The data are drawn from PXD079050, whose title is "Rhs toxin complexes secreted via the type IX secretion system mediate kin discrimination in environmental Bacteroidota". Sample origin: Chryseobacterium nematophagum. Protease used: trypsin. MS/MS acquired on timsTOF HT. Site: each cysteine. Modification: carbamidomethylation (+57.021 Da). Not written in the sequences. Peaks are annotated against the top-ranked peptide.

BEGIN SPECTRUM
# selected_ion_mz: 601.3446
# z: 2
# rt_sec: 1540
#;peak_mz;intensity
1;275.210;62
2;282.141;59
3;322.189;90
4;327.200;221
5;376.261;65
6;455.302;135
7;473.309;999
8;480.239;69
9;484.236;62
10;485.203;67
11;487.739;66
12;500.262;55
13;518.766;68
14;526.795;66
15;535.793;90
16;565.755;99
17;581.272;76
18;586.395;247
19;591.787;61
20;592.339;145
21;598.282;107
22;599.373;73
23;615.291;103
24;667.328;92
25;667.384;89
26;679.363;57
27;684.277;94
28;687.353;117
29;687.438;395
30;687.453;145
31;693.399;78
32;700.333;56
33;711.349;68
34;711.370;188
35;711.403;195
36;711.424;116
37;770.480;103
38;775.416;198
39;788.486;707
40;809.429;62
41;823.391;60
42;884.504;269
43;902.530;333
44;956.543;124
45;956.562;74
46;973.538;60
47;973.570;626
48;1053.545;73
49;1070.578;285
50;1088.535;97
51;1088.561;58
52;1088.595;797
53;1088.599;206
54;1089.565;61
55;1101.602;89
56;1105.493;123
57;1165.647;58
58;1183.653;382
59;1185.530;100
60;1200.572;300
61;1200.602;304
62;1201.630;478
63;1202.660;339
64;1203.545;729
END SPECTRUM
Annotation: 275.210: y2; 282.141: b3-H2O; 376.261: y3; 455.302: y4-H2O; 473.309: y4; 535.793: y10-H2O^2; 586.395: y5; 592.339: precursor-H2O^2; 598.282: b6-H2O; 687.438: y6; 711.370: b7-H2O; 770.480: y7-H2O; 788.486: y7; 884.504: y8-H2O; 902.530: y8; 956.543: y9-NH3; 973.570: y9; 1070.578: y10-H2O; 1088.595: y10
Candidate peptides:
#1 IDANTTIPTKK | near certain, 99%
Mods: none
Monoisotopic mass: 1200.6714 Da
Matched intensity: 48%
Bond coverage: 9 of 10
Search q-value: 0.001
Taxon: Chryseobacterium nematophagum
Neutral mass: 1200.675 Da
Specificity: one end was not made by the enzyme
Order not shown by the fragments: none